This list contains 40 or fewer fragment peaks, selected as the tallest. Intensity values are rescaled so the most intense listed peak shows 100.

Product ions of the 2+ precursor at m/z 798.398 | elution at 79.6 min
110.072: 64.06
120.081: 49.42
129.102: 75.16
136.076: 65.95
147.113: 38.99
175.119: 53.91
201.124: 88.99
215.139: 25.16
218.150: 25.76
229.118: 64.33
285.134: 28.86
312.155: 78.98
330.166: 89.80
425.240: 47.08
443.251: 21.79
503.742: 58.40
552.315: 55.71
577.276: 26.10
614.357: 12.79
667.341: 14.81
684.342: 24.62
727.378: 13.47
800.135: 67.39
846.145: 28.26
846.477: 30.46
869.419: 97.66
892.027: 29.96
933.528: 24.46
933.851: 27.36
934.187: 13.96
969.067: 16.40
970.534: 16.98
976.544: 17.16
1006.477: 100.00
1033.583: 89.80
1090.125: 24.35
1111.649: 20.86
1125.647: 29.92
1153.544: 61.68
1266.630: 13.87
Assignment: DITLFHAMDTLYR 99%
Modifications: none
Molecular formula: C72H110N18O21S
Monoisotopic mass: 1594.7814 Da
Matched intensity: 66%
Backbone bonds with an ion: 8 of 12
Species: Mus musculus
Order taken from the database: D1-I2, A7-M8, T10-Y12
Ion assignments: imm H = 110.072, imm F = 120.081, imm Y = 136.076, y(1) = 175.119, a(2) = 201.124, internal IT = 215.139, b(2) = 229.118, internal FH = 285.134, b(3)-H2O = 312.155, b(3) = 330.166, b(4)-H2O = 425.240, b(4) = 443.251, y(8)++ = 503.742, y(4) = 552.315, y(9)++ = 577.276, y(5) = 667.341, y(11)++ = 684.342, b(6) = 727.378, y(7) = 869.419, y(8) = 1006.477, y(9) = 1153.544, y(10) = 1266.630

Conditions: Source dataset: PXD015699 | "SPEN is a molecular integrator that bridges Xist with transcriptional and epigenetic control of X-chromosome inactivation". The sample was obtained from Mus musculus. Conditions of this sample: material: nuclear extract; extract: GFP-trap immunoprecipitate. The proteins were cleaved with trypsin. Acquisition: HCD on Q Exactive HF-X.